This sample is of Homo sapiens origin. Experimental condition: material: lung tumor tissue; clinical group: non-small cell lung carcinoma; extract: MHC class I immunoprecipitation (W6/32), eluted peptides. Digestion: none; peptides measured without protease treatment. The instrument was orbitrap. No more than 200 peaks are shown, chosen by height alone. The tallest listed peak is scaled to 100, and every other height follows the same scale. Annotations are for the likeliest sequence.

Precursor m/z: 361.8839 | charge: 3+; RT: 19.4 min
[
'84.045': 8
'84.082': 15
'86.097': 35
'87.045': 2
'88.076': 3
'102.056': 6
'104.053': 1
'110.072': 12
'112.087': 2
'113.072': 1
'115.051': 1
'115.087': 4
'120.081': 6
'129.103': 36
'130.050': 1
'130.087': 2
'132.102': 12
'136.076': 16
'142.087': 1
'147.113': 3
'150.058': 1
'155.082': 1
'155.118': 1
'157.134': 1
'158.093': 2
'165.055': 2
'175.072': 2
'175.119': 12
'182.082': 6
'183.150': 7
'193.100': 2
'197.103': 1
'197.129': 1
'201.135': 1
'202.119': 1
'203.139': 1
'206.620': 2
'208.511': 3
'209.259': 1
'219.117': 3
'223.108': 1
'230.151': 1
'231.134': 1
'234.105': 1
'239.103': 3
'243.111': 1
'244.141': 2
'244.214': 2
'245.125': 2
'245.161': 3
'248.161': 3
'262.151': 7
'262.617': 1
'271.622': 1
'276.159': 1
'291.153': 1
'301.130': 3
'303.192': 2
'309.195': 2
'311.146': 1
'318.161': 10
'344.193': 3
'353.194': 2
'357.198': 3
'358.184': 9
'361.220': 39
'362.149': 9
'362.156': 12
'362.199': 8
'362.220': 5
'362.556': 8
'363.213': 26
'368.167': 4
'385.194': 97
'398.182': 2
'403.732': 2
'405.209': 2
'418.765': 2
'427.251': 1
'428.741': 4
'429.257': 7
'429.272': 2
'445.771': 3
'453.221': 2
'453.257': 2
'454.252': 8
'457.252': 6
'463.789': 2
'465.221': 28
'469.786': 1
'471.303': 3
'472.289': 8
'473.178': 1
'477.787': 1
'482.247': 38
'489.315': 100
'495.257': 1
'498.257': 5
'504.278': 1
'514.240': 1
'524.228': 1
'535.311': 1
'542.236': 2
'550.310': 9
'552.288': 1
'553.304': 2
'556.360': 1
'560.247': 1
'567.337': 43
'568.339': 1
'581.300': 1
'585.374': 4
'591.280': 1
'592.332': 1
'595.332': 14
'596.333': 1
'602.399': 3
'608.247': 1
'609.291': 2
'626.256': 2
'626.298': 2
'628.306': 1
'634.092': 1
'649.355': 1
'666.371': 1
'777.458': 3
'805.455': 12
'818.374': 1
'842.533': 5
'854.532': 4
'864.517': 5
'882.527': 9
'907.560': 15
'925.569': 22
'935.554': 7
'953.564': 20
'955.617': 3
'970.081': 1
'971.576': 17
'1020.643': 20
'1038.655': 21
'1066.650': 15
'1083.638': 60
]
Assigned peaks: 175.119 y1, 262.151 y2, 489.315 y4, 245.161 y4^2, 602.399 y5, 385.194 b4, 193.100 b4^2, 482.247 b5, 595.332 b6, 158.093 y1-NH3, 244.141 y2-H2O, 245.125 y2-NH3, 344.193 y3-NH3, 471.303 y4-H2O, 472.289 y4-NH3, 585.374 y5-NH3, 427.251 y8-NH3^2, 197.103 b2-NH3, 368.167 b4-NH3, 465.221 b5-NH3, 357.198 a4, 454.252 a5, 567.337 a6, 1083.638 precursor, 84.082 imm(K-NH3), 86.097 imm(L/I), 112.087 imm(R-NH3), 568.339 a6+i, 596.333 b6+i
Shortlist:
#1 GRGNPIKVSR, 99%
Modifications: none | Calculated monoisotopic mass: 1082.6309 Da | Mass error: -0.9 ppm | Bond coverage: 5 of 9 | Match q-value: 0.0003 | Precursor neutral mass: 1082.630 Da | Order not fixed by the main ion series: G1-N4, K7-V8